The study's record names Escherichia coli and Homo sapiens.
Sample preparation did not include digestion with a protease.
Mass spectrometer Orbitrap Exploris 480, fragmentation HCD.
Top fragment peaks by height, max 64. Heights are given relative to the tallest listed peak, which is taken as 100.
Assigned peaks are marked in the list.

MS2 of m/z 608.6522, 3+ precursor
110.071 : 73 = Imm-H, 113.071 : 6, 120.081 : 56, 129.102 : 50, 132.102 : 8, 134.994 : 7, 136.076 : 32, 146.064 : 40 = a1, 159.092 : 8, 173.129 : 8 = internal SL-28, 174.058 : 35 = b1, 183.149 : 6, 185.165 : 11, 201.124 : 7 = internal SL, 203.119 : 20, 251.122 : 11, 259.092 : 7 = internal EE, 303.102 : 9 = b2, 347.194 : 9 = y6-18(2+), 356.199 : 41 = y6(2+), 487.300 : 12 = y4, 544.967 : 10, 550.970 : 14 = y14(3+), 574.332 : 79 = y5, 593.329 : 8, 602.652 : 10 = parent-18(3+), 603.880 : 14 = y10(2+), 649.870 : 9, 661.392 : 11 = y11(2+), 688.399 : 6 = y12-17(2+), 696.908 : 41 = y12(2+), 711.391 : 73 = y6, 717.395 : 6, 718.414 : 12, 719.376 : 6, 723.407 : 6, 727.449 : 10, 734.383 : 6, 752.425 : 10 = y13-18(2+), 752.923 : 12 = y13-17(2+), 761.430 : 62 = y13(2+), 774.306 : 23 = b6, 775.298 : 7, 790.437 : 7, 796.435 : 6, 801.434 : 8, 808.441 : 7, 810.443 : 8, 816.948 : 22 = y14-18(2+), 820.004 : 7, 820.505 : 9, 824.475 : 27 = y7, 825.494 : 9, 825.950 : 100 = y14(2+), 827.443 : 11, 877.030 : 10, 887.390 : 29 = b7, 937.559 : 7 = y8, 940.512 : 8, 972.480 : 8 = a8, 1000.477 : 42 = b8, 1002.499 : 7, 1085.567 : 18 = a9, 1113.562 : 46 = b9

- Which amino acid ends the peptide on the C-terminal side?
  Residue: alanine (A).

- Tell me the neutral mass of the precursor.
  The calculation (m/z − 1.00728) × 3 returns 1822.935 Da.

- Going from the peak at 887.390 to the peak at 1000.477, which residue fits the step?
  The distance between the peaks is 113.087, which fits the residue mass of leucine or isoleucine (L/I), 113.084.

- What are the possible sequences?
  1) (+42.01)-MEEADRILIHSLRQA, 0.99